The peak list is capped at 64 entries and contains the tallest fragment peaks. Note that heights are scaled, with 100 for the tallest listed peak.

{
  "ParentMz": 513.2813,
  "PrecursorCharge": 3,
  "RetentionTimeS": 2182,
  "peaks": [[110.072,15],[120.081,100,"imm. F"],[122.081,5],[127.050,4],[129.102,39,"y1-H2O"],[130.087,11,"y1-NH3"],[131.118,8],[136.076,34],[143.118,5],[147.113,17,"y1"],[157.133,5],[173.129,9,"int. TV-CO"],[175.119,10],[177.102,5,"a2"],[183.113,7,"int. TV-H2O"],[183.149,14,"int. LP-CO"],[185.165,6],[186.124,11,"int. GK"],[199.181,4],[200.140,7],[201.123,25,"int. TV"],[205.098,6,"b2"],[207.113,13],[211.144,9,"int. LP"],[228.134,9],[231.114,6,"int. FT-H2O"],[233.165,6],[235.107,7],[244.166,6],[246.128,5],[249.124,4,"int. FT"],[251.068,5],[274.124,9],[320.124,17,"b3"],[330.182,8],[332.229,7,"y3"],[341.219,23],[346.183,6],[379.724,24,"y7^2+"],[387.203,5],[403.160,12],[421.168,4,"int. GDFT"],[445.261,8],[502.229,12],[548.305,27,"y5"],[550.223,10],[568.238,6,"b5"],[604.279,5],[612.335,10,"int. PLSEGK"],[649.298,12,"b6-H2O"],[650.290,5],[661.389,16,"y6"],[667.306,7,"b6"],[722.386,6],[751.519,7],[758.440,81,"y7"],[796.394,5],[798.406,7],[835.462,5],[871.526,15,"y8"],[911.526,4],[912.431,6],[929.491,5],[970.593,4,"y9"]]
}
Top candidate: FGDFTVLPLSEGKK, probability 99%
Modified residues: none; Explained intensity: 62%; Neutral mass: 1536.822 Da

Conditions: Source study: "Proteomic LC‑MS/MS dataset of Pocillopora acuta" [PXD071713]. Sample: Pocillopora acuta. Sample details: material: whole larvae (pool of 10); time: stage 4 settler. The sample was digested using trypsin. How were the spectra acquired? On Q Exactive HF, using HCD.